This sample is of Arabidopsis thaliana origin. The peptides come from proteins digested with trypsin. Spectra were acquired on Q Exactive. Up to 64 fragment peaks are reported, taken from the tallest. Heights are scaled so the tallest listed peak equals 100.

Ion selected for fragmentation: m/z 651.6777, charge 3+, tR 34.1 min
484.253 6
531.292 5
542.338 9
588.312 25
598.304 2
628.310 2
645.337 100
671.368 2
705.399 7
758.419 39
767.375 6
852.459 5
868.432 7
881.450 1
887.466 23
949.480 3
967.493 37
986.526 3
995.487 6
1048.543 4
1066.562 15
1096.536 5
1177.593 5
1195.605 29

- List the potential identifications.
  VTNKVYFDVEIGGEVAGR - firm

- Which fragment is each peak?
  645.337 = y7+, 758.419 = y8+, 967.493 = b8+, 1195.605 = b10+, 588.312 = y6+, 887.466 = y9+, 1066.562 = b9+, 542.338 = b5+, 868.432 = y16-NH3++, 705.399 = b6+, 484.253 = b8++, 767.375 = b14-H2O++, 852.459 = b7+, 1177.593 = b10-H2O+, 531.292 = y5+, 1048.543 = b9-H2O+, 949.480 = b8-H2O+, 986.526 = y10+, 628.310 = y7-NH3+, 598.304 = b10++, 881.450 = b17-NH3++

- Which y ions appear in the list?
  y5, y6, y7, y8, y9 and y10.

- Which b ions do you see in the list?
  b5, b6, b7, b8, b9 and b10.

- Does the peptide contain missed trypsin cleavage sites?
  The count is 1, after K4.

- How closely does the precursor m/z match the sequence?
  The theoretical value, m/z 651.6741, yields a relative error of +5.6 ppm.